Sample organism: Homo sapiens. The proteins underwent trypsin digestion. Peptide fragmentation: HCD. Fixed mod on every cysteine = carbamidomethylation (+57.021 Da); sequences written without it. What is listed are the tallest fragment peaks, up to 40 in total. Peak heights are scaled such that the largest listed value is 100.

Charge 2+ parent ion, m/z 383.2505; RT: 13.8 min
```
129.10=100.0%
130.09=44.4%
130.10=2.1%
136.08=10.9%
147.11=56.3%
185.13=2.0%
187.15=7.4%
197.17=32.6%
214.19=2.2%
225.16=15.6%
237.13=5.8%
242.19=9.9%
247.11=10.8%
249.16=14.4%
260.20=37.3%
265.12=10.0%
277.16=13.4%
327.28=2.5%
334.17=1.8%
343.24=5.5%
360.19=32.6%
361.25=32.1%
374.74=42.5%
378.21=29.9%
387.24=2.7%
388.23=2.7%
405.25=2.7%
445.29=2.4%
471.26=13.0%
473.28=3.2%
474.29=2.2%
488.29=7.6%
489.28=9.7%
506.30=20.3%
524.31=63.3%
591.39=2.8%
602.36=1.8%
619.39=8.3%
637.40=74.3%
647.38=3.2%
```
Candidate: KLYTLK (secure)
Formula: C37H64N8O9 | Error: +8.9 ppm | Intensity explained: 89% | Cleavages seen: 5 of 5
Marked peaks:
```
129.10=100.0% "y1-18"
130.09=44.4% "y1-17"
130.10=2.1% "unknown"
136.08=10.9% "imm Y"
147.11=56.3% "y1"
185.13=2.0% "unknown"
187.15=7.4% "unknown"
197.17=32.6% "unknown"
214.19=2.2% "a2"
225.16=15.6% "b2-17"
237.13=5.8% "int. YT-28"
242.19=9.9% "b2"
247.11=10.8% "int. YT-18"
249.16=14.4% "int. LY-28"
260.20=37.3% "y2"
265.12=10.0% "int. YT"
277.16=13.4% "int. LY"
327.28=2.5% "unknown"
334.17=1.8% "unknown"
343.24=5.5% "y3-18"
360.19=32.6% "int. LYT-18"
361.25=32.1% "y3"
374.74=42.5% "parent-17^2+"
378.21=29.9% "int. LYT"
387.24=2.7% "b3-18"
388.23=2.7% "b3-17"
405.25=2.7% "b3"
445.29=2.4% "unknown"
471.26=13.0% "unknown"
473.28=3.2% "unknown"
474.29=2.2% "unknown"
488.29=7.6% "b4-18"
489.28=9.7% "unknown"
506.30=20.3% "b4"
524.31=63.3% "y4"
591.39=2.8% "a5"
602.36=1.8% "b5-17"
619.39=8.3% "b5"
637.40=74.3% "y5"
647.38=3.2% "unknown"
```